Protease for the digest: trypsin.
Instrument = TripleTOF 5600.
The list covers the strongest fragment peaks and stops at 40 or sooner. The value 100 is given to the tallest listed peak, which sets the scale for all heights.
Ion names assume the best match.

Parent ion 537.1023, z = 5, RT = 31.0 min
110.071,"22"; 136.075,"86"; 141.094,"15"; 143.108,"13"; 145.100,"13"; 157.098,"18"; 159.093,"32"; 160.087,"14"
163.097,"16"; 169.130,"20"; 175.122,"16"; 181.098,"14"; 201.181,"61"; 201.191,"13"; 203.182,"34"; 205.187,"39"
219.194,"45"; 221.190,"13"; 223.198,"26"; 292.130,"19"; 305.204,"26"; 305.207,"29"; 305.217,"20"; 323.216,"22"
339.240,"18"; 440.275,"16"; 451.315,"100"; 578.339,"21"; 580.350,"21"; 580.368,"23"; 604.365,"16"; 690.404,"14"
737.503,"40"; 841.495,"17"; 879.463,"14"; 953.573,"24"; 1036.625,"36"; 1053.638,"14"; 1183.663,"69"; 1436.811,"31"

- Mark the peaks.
  451.315 y1
580.368 y2
737.503 b1
953.573 b3
1183.663 b5
690.404 b7²⁺
1436.811 b8
1036.625 b4-H2O
136.075 imm. Y

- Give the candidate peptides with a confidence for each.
  (itraq8)-K(itraq8)SETEPVGIYQNFEK(itraq8)
Confidence in the match: 99%

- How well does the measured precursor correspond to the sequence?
  Theory gives m/z 537.1041; the error is then -3.3 ppm.

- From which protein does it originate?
  protein kinase C (PRKCQ, A0ABI7YZR1), residues 341 to 355.